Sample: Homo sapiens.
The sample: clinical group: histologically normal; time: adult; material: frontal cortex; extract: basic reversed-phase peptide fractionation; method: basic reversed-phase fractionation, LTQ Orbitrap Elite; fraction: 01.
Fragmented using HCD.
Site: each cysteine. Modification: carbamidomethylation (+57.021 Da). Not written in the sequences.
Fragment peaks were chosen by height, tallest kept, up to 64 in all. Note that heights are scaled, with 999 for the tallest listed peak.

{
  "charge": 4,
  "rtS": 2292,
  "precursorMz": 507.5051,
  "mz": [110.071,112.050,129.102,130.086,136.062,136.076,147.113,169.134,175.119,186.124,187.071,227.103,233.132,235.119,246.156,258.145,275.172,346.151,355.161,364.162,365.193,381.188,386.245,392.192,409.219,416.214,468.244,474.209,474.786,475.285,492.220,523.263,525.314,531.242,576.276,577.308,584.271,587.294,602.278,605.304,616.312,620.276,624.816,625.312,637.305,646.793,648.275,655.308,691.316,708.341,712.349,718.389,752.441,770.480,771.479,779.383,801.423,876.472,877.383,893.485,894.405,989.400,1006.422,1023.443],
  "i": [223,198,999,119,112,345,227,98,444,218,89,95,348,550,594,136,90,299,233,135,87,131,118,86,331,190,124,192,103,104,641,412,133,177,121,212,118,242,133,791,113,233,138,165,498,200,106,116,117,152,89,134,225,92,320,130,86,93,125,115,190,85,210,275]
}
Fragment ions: y(1) +R (175.119), y(2) +A (246.156), y(3) +Y (409.219), y(4) +N (523.263), y(5) +N (637.305), y(6) +A (708.341), y(7) +A (779.383), y(8) +D (894.405), y(9) +E (1023.443), y(10) 2+ +K (576.276), y(12) 2+ +TG (655.308), b(2) +HP (235.119), b(3) +E (364.162), b(4) +Q (492.220), b(5) +L (605.304), b(6) +I (718.389), b(11) 2+ (624.816), y(3)-NH3 (392.192), y(5)-NH3 (620.276), y(6)-NH3 (691.316), y(8)-NH3 (877.383), y(9)-NH3 (1006.422), y(12)-NH3 2+ (646.793), b(3)-H2O (346.151), b(4)-H2O (474.209), b(5)-H2O (587.294), b(7)-H2O (801.423), a(5) (577.308), int GK (186.124), int DA (187.071), int PE (227.103), int KE (258.145), int PEQ (355.161), int TGKE (416.214), int PEQL (468.244), immonium H (110.071), immonium Y (136.076), b(11) 2+ isotope (625.312)
Candidate peptides:
1) HPEQLITGKEDAANNYAR - 0.99
Modifications: none
Molecular formula: C86H135N27O30
Mass error: +2.2 ppm
Residues the ladder does not order: H1-P2, T7-G8